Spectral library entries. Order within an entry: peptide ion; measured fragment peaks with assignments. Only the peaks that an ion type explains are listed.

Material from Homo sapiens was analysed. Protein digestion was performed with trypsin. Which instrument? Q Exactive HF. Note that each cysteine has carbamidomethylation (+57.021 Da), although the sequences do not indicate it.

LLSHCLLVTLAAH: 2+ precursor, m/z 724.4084
[
156.077: 100 <y(1)>
110.071: 64 <imm H>
227.114: 32 <y(2)>
286.176: 17 <int TLA>
611.300: 16 <b(5)>
268.165: 15 <int TLA-H2O>
298.151: 14 <y(3)>
997.549: 14 <y(9)>
199.180: 13 <a(2)>
225.098: 13 <int SH>
512.283: 11 <y(5)>
936.532: 11 <b(8)>
1019.567: 11 <b(9)-H2O>
185.128: 10 <int LA>
187.144: 9 <int TL-CO>
209.104: 7 <y(2)-H2O>
567.808: 7 <y(10)^2+>
1037.584: 7 <b(9)>
423.268: 7 <a(4)>
227.175: 6 <b(2)>
157.133: 6 <int LA-CO>
385.129: 5 <int SHC>
411.232: 5 <y(4)>
215.138: 5 <int TL>
197.105: 5 <int SH-CO>
706.368: 5 <b(6)-H2O>
451.264: 4 <b(4)>
1292.732: 4 <b(12)>
498.210: 4 <int LSHC>
1132.648: 4 <b(10)-H2O>
]
Match probability: 0.99

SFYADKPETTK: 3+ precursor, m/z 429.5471
[
207.113: 100 <a(2)>
136.075: 43 <imm Y>
129.102: 32 <y(1)-H2O>
575.303: 26 <y(5)>
120.081: 20 <imm F>
526.765: 16 <y(9)^2+>
235.108: 16 <b(2)>
818.422: 14 <y(7)>
445.235: 12 <y(8)^2+>
147.113: 12 <y(1)>
703.390: 9 <y(6)>
889.461: 8 <y(8)>
130.086: 7 <y(1)-NH3>
244.130: 6 <int DK>
349.207: 5 <y(3)>
409.714: 4 <y(7)^2+>
226.155: 4 <int KP>
352.202: 4 <y(6)^2+>
248.160: 3 <y(2)>
350.135: 3 <int YAD>
557.293: 3 <y(5)-H2O>
102.055: 2 <imm E>
]
Match probability: 0.99